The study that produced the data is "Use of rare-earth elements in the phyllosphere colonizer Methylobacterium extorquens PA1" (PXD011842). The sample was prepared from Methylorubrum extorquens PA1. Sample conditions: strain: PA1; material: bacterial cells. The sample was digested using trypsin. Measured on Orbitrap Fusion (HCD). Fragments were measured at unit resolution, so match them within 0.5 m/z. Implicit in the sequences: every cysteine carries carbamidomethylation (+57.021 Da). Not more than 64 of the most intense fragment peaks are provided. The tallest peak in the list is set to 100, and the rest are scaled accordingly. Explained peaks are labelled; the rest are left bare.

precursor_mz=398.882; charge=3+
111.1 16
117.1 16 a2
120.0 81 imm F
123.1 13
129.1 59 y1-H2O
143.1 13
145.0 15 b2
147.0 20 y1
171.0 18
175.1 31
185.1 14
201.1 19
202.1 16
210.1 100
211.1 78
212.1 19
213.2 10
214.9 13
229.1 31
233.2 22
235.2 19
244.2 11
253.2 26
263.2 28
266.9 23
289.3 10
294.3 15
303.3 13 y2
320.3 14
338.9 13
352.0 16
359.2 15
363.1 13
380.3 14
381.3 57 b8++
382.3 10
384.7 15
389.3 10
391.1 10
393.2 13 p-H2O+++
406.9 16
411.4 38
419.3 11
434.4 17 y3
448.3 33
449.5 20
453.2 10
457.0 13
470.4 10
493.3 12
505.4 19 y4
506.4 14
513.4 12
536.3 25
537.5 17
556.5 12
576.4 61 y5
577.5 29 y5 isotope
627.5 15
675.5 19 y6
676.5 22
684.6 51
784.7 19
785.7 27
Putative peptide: SGFDLVAAMRK (confidence 99%)
Theoretical neutral mass: 1193.6227 Da
Matched intensity: 28%
Cleavages seen: 7 of 10
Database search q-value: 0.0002
Precursor neutral mass: 1193.624 Da